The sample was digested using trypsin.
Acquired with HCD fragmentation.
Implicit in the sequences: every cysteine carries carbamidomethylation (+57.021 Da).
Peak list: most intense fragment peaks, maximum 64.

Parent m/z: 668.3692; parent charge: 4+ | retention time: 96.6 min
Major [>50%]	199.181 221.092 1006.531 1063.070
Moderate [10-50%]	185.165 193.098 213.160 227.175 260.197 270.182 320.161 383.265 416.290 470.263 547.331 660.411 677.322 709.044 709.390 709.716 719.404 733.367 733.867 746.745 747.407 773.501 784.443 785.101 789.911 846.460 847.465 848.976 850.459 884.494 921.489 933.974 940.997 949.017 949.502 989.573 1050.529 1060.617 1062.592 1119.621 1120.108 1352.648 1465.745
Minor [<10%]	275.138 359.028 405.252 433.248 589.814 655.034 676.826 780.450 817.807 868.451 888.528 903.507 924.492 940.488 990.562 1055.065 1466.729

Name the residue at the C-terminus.
K (lysine).

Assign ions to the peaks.
260.197 y2 +LK, 416.290 y4 +GV, 547.331 y5 +M, 660.411 y6 +L, 773.501 y7 +I, 888.528 y8 +D, 989.573 y9 +T, 1060.617 y10 +A, 780.450 y14^2, 848.976 y15^2 +H, 884.494 y16^2 +A, 949.017 y17^2 +E, 1006.531 y18^2 +D, 1063.070 y19^2 +L, 709.044 y19^3, 1119.621 y20^2 +I, 746.745 y20^3, 784.443 y21^3 +I, 221.092 b2 +YG, 320.161 b3 +V, 433.248 b4 +I, 949.502 b17^2, 940.488 b17-H2O^2, 193.098 a2, 405.252 a4, 185.165 int VI-CO, 199.181 int II-CO, 213.160 int VI, 227.175 int II, 270.182 int GVI, 383.265 int GVII, 940.997 b17-H2O^2 M+1

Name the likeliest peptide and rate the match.
YGVIILDEAHERTLATDILMGVLK 99%

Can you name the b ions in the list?
b2, b3, b4 and b17.